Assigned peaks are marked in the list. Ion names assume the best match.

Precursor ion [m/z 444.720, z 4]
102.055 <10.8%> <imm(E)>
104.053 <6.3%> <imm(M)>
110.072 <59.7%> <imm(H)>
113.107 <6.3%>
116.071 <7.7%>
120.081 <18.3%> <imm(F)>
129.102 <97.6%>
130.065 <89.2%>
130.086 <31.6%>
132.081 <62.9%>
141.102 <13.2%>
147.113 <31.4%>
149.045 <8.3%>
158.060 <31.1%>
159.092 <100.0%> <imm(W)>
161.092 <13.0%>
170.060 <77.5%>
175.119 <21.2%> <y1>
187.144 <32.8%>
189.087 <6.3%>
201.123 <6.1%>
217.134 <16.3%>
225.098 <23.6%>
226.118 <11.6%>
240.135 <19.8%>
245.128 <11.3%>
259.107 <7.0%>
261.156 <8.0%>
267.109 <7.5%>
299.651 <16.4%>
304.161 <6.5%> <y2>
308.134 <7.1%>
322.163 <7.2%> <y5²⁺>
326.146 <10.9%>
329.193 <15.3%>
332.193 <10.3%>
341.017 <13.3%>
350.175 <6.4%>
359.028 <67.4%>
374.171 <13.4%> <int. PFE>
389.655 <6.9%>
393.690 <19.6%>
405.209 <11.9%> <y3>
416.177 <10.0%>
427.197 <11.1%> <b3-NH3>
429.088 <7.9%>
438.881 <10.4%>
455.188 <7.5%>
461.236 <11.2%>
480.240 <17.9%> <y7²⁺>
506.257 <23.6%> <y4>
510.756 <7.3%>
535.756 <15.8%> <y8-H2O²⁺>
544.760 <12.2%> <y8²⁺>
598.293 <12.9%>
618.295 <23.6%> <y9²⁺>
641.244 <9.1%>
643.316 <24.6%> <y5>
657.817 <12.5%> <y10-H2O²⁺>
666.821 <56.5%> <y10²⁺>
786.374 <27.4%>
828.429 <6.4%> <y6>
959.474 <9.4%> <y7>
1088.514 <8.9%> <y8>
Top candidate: WEKPFEMK(+57.02)HTTER
Certainty: 90%
Matched intensity: 35% | Cleavages seen: 10 of 12 | Protein match: Alpha-1-antiproteinase (SERPINA1, P34955) | Order not fixed by the main ion series: W1-K3

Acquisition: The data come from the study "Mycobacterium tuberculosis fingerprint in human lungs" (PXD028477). Organisms in this study: Homo sapiens and Mycobacterium tuberculosis H37Rv. Sample details: material: exhaled breath condensate; extract: total protein, trypsin digest. Digestion was done with trypsin. Mass spectrometer used: Q Exactive HF-X.